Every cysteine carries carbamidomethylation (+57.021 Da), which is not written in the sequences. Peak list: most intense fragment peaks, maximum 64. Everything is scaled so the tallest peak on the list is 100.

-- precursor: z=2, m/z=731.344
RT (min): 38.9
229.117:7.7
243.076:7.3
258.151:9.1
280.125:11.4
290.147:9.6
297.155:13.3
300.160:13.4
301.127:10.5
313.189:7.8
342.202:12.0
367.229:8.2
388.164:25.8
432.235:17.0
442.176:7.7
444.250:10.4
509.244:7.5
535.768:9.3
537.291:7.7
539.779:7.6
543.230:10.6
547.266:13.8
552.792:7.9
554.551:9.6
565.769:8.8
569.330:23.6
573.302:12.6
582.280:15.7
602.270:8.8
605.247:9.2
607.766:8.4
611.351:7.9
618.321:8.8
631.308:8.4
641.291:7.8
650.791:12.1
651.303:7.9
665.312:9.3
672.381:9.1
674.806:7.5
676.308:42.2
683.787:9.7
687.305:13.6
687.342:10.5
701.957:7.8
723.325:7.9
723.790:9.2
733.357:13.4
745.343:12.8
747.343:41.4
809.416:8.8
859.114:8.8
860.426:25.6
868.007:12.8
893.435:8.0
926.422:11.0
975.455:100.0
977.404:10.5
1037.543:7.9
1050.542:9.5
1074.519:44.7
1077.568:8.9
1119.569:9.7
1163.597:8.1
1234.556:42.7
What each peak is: 975.455 (y8) | 1074.519 (y9) | 1234.556 (y10) | 676.308 (y5) | 747.343 (y6) | 388.164 (b3) | 860.426 (y7) | 432.235 (y3) | 547.266 (y4) | 665.312 (y11-H2O²⁺) | 602.270 (b5) | 229.117 (int(DL))
Top candidate: NICVDLAEDAWR
Confidence: 99%
Could also be: none close
Modified residues: only the fixed ones
Molecular formula: C62H96N18O21S
Calculated mass: 1460.6718 Da
Bond coverage: 8 of 11
From protein: Potassium binding protein Kbp (CCNA_02779, A0A0H3C9Z0)
Protein positions: 150-161
Organism: Caulobacter vibrioides

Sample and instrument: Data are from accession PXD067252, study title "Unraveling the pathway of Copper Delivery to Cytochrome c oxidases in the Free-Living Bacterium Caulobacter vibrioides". The sample comes from Caulobacter vibrioides NA1000. Sample conditions: strain: NA1000; material: whole cells. Proteins were subjected to digestion with trypsin. What were the spectra measured on? timsTOF Pro.